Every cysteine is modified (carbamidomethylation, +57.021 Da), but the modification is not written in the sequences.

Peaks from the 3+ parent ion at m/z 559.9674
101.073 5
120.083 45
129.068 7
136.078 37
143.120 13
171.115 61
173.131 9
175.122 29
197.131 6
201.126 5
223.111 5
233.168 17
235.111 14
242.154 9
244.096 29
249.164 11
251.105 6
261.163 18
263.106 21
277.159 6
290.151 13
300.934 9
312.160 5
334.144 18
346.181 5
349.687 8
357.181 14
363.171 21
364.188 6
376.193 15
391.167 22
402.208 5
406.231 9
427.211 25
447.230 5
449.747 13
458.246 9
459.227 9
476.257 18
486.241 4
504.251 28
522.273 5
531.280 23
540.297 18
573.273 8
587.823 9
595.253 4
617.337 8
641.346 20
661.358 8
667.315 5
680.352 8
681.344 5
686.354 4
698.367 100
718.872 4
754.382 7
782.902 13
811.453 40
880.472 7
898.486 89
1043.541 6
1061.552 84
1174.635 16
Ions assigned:
y1 +R 175.122
y2 +D 290.151
y3 +H 427.211
y4 +L 540.297
y5 +T 641.346
y6 +G 698.367
y6^2 349.687
y7 +L 811.453
y7^2 406.231
y8 +S 898.486
y8^2 449.747
y9 +Y 1061.552
y9^2 531.280
y10 +L 1174.635
y10^2 587.823
y11^2 +F 661.358
y12^2 +D 718.872
y14^2 +GA 782.902
b2 +IG 171.115
b3 +A 242.154
b4 +D 357.181
b5 +F 504.251
b6 +L 617.337
y6-H2O 680.352
y6-NH3 681.344
y8-H2O 880.472
y9-H2O 1043.541
y9-H2O^2 522.273
b5-H2O 486.241
a2 143.120
a5 476.257
GA-CO internal 101.073
GA internal 129.068
SL-CO internal 173.131
SL internal 201.126
YS-CO internal 223.111
FL-CO internal 233.168
DF-CO internal 235.111
GAD internal 244.096
LY-CO internal 249.164
YS internal 251.105
FL internal 261.163
DF internal 263.106
LY internal 277.159
ADF internal 334.144
DFL internal 376.193
GADF internal 391.167
ADFL internal 447.230
immonium F 120.083
immonium Y 136.078
Proposed sequence: IGADFLYSLGTLHDR (almost certain)
PTMs: none
Formula: C76H116N20O23
Theoretical neutral mass: 1676.8522 Da
Mass error: +16.8 ppm
Explained intensity: 91%
Bond coverage: 14 of 14
Taxon: Brochothrix thermosphacta
Observed mass: 1676.880 Da
Order not fixed by the main ion series: none

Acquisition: Recorded for this sample: material: bacterial cells; medium: meat simulation medium; time: exponential growth phase. The digesting enzyme was trypsin. Instrument used: Q Exactive HF-X. Fragmentation used: HCD.